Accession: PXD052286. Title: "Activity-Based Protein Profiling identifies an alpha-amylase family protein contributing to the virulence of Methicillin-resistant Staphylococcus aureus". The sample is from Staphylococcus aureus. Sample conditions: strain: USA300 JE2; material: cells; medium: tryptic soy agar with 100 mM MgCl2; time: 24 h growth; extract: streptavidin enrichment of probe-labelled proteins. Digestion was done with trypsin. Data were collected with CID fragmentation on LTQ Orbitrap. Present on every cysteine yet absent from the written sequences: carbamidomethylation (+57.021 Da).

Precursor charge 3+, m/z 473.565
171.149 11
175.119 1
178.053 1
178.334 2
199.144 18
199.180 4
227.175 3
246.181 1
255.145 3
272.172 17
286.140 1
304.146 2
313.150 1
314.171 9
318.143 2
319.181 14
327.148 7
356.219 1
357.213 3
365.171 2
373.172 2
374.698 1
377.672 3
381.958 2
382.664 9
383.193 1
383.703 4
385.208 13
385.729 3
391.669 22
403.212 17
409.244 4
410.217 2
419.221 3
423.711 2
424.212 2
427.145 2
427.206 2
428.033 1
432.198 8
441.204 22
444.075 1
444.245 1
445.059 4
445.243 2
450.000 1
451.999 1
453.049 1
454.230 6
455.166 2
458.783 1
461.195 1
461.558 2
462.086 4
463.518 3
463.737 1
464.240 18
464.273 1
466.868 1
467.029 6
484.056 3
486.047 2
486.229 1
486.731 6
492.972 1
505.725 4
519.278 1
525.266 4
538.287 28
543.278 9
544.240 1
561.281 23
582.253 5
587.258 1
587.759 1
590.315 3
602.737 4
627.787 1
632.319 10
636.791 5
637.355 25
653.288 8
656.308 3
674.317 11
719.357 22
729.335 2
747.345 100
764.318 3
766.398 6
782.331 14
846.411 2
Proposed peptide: IHDTDAEVEYVK - 99%
Formula: C62H95N15O23 | Monoisotopic mass: 1417.6725 Da | Explained intensity: 34% | Cleavages seen: 7 of 11 | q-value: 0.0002 | Organism: Staphylococcus aureus | Termini: one end was not made by the enzyme
Fragment ions: y2 at 246.181, y3 at 409.244, y4 at 538.287, y5 at 637.355, y5^2 at 319.181, y6 at 766.398, y6^2 at 383.703, y7^2 at 419.221, b5 at 582.253, b6 at 653.288, b6^2 at 327.148, b7 at 782.331, b7^2 at 391.669, b8^2 at 441.204, b9^2 at 505.725, b10^2 at 587.258, b11^2 at 636.791, y6-H2O^2 at 374.698, y7-H2O^2 at 410.217, b6-H2O^2 at 318.143, b7-H2O at 764.318, b7-H2O^2 at 382.664, b8-H2O^2 at 432.198, b11-H2O^2 at 627.787, b10^2 M+1 at 587.759